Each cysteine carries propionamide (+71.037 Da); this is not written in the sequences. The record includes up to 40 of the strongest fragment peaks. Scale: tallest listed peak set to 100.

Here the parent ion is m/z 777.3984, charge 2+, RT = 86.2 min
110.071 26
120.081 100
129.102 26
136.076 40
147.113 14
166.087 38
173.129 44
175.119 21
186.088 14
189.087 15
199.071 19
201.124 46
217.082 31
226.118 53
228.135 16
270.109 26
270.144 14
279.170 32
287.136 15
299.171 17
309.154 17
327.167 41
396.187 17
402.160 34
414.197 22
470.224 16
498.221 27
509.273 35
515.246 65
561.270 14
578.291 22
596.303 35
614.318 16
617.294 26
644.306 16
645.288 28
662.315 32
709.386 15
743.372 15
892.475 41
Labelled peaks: 166.087: y(1), 279.170: y(2), 892.475: y(8), 217.082: b(2), 402.160: b(4), 515.246: b(5), 662.315: b(6), 199.071: b(2)-H2O, 270.109: b(3)-H2O, 498.221: b(5)-NH3, 644.306: b(6)-H2O, 645.288: b(6)-NH3, 189.087: a(2), 173.129: SL-CO internal, 186.088: AN internal, 201.124: SL internal, 226.118: PQ internal, 228.135: NL internal, 287.136: TAN internal, 299.171: ANL internal, 309.154: PQT-H2O internal, 327.167: PQT internal, 414.197: PQTS internal, 614.318: PQTSLS internal, 120.081: imm F
Likeliest peptide: DTANLFPQTSLSLF
P(correct): 90%
Mods: none; Chemical formula: C71H108N16O23; Calculated monoisotopic mass: 1552.7773 Da; Error: +3.2 ppm; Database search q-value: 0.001; Source protein: ferroxidase (CP, A0A3Q1NJB1); Protein's organism: Bos taurus; Measured neutral mass: 1552.782 Da; Specificity: one end was not made by the enzyme; Order taken from the database: D1-T2, A3-N4, P7-S12

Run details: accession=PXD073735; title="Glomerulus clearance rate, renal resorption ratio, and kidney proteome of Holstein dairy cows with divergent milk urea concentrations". Derived from Bos taurus. Conditions of this sample: strain: German Holstein; material: kidney cortex and medulla; medium: total mixed ration, 15% crude protein. Proteolysis was carried out with trypsin. The mass spectrometer was Q Exactive HF.